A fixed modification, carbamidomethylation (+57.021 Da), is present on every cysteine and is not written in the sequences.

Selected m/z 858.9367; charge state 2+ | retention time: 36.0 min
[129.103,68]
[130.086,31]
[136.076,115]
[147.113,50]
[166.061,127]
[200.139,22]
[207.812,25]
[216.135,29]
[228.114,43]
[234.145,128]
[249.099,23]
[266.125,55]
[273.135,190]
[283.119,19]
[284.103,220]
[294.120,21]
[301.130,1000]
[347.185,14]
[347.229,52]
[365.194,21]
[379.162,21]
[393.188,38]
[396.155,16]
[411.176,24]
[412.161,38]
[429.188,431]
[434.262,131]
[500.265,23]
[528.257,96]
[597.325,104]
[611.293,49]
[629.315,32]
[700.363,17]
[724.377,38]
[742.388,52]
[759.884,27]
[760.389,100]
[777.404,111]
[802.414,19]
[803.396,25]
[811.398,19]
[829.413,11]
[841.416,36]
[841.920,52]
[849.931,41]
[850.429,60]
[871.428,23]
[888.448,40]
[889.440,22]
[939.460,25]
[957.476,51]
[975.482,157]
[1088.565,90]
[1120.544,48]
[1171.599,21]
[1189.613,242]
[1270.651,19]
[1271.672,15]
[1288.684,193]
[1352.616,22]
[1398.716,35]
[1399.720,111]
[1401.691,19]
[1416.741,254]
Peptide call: YHQVTLSQYYSLSK
P(correct): 99%
Modifications: none; Elemental formula: C79H117N19O24; Precursor error: +4.1 ppm; Share of listed intensity explained: 82%; Bond coverage: 13 of 13; Order not shown by the fragments: none
Identified fragments:
[129.103,68] = y1-H2O
[130.086,31] = y1-NH3
[136.076,115] = immonium Y
[147.113,50] = y1
[166.061,127] = unknown
[200.139,22] = unknown
[207.812,25] = unknown
[216.135,29] = y2-H2O
[228.114,43] = unknown
[234.145,128] = y2
[249.099,23] = unknown
[266.125,55] = internal HQ
[273.135,190] = a2
[283.119,19] = b2-H2O
[284.103,220] = unknown
[294.120,21] = unknown
[301.130,1000] = b2
[347.185,14] = unknown
[347.229,52] = y3
[365.194,21] = internal HQV
[379.162,21] = internal SQY
[393.188,38] = unknown
[396.155,16] = unknown
[411.176,24] = b3-H2O
[412.161,38] = b3-NH3
[429.188,431] = b3
[434.262,131] = y4
[500.265,23] = a4
[528.257,96] = b4
[597.325,104] = y5
[611.293,49] = b5-H2O
[629.315,32] = unknown
[700.363,17] = y12-NH3++
[724.377,38] = b6-H2O
[742.388,52] = b6
[759.884,27] = unknown
[760.389,100] = y6
[777.404,111] = y13++
[802.414,19] = unknown
[803.396,25] = unknown
[811.398,19] = unknown
[829.413,11] = unknown
[841.416,36] = unknown
[841.920,52] = unknown
[849.931,41] = precursor-H2O++
[850.429,60] = precursor-NH3++
[871.428,23] = y7-NH3
[888.448,40] = y7
[889.440,22] = unknown
[939.460,25] = unknown
[957.476,51] = b8
[975.482,157] = y8
[1088.565,90] = y9
[1120.544,48] = b9
[1171.599,21] = y10-H2O
[1189.613,242] = y10
[1270.651,19] = unknown
[1271.672,15] = unknown
[1288.684,193] = y11
[1352.616,22] = unknown
[1398.716,35] = unknown
[1399.720,111] = y12-NH3
[1401.691,19] = unknown
[1416.741,254] = y12

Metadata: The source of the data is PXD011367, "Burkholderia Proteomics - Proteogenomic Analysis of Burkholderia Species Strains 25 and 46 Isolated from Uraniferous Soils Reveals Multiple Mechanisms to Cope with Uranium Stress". Sampled organism(s): Burkholderia sp. H5.7(2011). The sample: strain: SRS-46; genome: SAMN08567954; material: cells; treatment: untreated (no uranium); dose: 0 µM uranium; time: 1 day; medium: 4 M medium with 0.04% yeast extract. For digestion, trypsin was used. The measurements were made on Q Exactive.